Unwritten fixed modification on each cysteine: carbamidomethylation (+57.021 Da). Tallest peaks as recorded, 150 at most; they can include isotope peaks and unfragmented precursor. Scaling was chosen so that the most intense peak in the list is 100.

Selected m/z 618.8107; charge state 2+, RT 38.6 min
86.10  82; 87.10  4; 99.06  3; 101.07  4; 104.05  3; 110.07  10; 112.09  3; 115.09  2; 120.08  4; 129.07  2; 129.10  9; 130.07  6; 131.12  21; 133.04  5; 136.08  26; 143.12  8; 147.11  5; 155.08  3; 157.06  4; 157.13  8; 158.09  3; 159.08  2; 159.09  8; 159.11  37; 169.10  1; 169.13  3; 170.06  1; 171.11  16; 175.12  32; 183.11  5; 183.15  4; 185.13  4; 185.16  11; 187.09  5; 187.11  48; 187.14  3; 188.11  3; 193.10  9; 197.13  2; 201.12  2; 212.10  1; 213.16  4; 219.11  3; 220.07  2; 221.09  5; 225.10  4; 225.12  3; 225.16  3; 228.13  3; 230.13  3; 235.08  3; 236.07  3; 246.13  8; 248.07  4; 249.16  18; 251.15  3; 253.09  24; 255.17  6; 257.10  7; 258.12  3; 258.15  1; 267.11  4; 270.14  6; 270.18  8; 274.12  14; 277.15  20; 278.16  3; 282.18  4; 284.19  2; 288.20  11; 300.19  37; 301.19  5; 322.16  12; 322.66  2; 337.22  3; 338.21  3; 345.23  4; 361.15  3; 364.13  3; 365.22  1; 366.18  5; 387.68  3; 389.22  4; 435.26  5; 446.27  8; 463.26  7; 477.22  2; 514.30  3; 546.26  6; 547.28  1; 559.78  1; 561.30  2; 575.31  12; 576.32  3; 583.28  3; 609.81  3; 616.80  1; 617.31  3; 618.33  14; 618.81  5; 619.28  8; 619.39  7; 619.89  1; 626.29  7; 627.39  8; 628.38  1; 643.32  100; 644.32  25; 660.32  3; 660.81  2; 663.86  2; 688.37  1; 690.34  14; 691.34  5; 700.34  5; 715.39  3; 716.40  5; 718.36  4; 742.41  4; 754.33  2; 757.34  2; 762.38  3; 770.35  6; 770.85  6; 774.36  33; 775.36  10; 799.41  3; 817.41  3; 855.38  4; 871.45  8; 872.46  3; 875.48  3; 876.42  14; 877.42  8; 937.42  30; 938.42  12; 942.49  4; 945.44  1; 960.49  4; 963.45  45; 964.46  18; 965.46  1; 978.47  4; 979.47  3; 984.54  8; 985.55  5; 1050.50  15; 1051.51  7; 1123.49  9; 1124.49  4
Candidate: DHLEDLPEIR, probability 0.90
Mods: none; Elemental formula: C53H85N15O19; Theoretical neutral mass: 1235.6146 Da; Mass error: -6.3 ppm; Intensity explained: 18%; Cleavages seen: 8 of 9; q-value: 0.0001; Source protein: Phosphoketolase (FRAAL3470, Q0RK45); Neutral mass: 1235.607 Da; Order not fixed by the main ion series: P7-E8
Ion assignments: [(86.10, "L/I immonium"), (175.12, "y1"), (253.09, "b2"), (288.20, "y2"), (110.07, "H immonium"), (984.54, "y8"), (627.39, "y5"), (871.45, "y7"), (366.18, "b3"), (985.55, "y8 M+1"), (618.81, "precursor++"), (742.41, "y6"), (87.10, "L/I immonium M+1"), (225.10, "a2"), (158.09, "y1-NH3"), (514.30, "y4"), (235.08, "b2-H2O"), (872.46, "y7 M+1"), (609.81, "precursor-H2O++"), (112.09, "R-NH3 immonium"), (561.30, "y9++")]
Likely interfering peptide: ICSWDETGLR [z=2] - b2 274.12, y3 345.23, b3 361.15, y4 446.27, y5 575.31, y6 690.34, y7 876.42, y8 963.45, y9 1123.49

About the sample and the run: Sample from Frankia alni ACN14a. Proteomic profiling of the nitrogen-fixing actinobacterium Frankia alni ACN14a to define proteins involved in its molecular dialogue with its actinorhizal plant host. Recorded for this sample: strain: ACN14a. Proteolysis: trypsin. The mass spectrometer was Q Exactive.